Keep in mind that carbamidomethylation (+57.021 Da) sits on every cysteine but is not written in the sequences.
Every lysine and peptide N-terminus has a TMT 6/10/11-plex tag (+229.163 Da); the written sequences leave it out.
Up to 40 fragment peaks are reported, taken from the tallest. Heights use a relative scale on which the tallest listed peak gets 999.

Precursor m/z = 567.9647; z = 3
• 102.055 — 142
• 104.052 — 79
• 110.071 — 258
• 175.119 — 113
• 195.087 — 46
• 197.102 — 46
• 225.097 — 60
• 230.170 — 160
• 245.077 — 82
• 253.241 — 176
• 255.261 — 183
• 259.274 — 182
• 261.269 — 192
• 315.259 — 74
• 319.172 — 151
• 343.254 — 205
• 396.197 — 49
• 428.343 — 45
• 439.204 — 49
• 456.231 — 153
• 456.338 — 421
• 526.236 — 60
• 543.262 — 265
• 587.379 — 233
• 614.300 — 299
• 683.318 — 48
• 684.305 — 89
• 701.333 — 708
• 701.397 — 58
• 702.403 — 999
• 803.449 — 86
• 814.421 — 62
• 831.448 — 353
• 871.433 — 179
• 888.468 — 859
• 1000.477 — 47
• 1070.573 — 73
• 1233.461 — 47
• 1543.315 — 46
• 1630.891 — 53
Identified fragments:
  102.055 E immonium
  104.052 M immonium
  110.071 H immonium
  175.119 y1
  195.087 internal HG
  197.102 internal SH-28
  225.097 internal SH
  230.170 tag ion
  245.077 internal DE
  315.259 a1
  319.172 y3
  343.254 b1
  428.343 a2
  439.204 y4-17
  456.231 y4
  456.338 b2
  526.236 y5-17
  543.262 y5
  587.379 b3
  614.300 y6
  683.318 y7-18
  684.305 y7-17
  701.333 y7
  702.403 b4
  803.449 a5
  814.421 y8
  831.448 b5
  871.433 y9
  888.468 b6
  1000.477 y10
  1070.573 b8-18
Possible peptides: {"LLMDEGLSASHGSR": "firm, 99%"}
Modified residues: only the fixed ones | Formula: C68[13C]4H121N20[15N]O24S | Monoisotopic mass: 1700.8719 Da | Intensity explained: 87% | Backbone bonds with an ion: 12 of 13 | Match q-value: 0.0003 | From protein: VWFA domain-containing protein (MGAL_10B008704, A0A8B6CTR2) | Species: Mytilus galloprovincialis | Stretches of unproven order: G12-S13

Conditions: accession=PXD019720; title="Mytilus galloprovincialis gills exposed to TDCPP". The analysed material came from Mytilus galloprovincialis. The sample: run type: fraction series; material: gills; mixed conditions: control, solvent control (acetone) and TDCPP 10 µg/L at 7 and 28 days; extract: high pH reversed-phase peptide fraction; fraction: fraction 6. The protease used was trypsin. The spectra were recorded on LTQ Orbitrap Elite.